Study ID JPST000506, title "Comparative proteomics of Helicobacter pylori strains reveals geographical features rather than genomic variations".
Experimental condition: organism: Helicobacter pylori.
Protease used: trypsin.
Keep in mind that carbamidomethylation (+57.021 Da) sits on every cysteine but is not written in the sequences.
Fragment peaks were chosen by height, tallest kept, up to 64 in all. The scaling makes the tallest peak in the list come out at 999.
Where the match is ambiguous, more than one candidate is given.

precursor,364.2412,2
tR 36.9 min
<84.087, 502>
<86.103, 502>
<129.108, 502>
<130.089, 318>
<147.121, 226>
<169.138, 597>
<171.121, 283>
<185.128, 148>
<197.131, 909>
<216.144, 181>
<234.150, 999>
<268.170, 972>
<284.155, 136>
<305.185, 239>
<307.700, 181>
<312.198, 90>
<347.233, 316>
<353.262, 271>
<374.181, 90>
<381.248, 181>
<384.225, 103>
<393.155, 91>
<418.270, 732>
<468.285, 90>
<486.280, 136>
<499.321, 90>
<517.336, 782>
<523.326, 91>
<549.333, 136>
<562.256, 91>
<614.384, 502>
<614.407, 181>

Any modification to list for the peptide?
None.

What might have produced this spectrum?
IPVALSK
ID confidence: fairly confident
Other contenders: n/a

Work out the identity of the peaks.
234.150  y2 +SK
347.233  y3 +L
418.270  y4 +A
517.336  y5 +V
614.384  y6 +P
307.700  y6^2
381.248  b4
130.089  y1-17
499.321  y5-18
468.285  internal-PVALS

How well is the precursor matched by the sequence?
Referenced to the computed m/z of 364.2393, the error is +5.3 ppm.

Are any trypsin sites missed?
There are none.

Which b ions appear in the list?
b4.